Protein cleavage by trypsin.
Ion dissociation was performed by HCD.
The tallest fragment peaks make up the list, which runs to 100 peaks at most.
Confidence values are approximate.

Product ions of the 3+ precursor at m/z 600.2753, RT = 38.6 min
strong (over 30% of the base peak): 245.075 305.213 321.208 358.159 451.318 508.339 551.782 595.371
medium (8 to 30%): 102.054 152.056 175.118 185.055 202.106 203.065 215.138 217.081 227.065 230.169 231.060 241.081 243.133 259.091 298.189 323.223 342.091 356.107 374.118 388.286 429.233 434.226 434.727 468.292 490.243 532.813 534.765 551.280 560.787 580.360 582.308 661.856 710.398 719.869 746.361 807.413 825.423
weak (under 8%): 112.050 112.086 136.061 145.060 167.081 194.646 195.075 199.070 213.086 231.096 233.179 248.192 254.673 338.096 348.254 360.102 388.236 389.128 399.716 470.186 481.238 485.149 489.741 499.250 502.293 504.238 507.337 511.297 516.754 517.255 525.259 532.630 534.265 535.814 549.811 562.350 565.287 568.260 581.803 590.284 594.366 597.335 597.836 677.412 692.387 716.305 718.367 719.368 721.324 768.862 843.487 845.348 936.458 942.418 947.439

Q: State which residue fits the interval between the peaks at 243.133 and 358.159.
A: The residue matching the gap of 115.026 is aspartate (D), residue mass 115.027.

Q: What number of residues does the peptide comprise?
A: 14 residues.

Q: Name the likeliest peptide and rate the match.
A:
1) IEDVGSDEEDDSGK[+304.2071]: 99%

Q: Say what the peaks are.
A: 102.054 = imm(E); 215.138 = a2; 243.133 = b2; 254.673 = y2 2+; 298.189 = y3 2+; 305.213 = intact tag; 342.091 = int. EDD-H2O; 356.107 = int. DEE-H2O; 358.159 = b3; 360.102 = int. EDD; 374.118 = int. DEE; 389.128 = int. GSDE; 451.318 = y1; 508.339 = y2; 595.371 = y3; 692.387 = y4-H2O; 710.398 = y4; 716.305 = b7; 721.324 = y11 2+; 807.413 = y5-H2O; 825.423 = y5; 845.348 = b8; 936.458 = y6-H2O